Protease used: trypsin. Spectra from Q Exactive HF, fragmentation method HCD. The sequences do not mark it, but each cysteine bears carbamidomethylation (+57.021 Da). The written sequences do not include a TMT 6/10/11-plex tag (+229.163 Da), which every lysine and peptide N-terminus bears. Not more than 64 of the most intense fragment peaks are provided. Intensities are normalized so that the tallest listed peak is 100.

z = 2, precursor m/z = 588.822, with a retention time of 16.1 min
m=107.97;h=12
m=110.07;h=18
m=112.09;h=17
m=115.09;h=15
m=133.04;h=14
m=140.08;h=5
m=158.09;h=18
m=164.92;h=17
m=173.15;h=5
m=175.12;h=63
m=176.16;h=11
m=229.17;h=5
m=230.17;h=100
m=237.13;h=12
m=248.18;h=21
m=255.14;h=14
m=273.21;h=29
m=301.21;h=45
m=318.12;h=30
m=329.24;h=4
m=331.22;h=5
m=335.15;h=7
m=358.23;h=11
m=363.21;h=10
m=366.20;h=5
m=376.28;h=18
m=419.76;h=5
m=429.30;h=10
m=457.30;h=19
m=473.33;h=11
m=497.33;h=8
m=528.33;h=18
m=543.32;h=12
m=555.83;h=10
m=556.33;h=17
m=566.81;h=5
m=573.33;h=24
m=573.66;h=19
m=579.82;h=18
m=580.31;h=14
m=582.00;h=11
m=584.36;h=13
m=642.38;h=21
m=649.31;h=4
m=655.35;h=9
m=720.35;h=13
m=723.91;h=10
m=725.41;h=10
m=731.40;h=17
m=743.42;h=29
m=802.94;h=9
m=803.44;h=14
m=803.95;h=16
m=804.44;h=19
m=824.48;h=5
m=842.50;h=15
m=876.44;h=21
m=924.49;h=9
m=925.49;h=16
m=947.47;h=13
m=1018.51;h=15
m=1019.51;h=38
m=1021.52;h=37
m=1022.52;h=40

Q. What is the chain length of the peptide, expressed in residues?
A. The peptide is 9 residues long.

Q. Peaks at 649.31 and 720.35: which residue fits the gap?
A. The gap comes to 71.04. The residue that fits is alanine (A), residue mass 71.04.

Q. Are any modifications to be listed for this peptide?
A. No, none to report.

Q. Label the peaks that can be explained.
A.
175.12: y1
335.15: y2
649.31: y5
720.35: y6
876.44: y8
301.21: b1
358.23: b2
457.30: b3
528.33: b4
642.38: b5
743.42: b6
842.50: b7
158.09: y1-NH3
318.12: y2-NH3
725.41: b6-H2O
824.48: b7-H2O
273.21: a1
429.30: a3
579.82: parent-H2O++
580.31: parent-NH3++
112.09: imm R-NH3
133.04: imm C(cam)
230.17: cleaved tag

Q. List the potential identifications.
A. AGVANTVCR - firm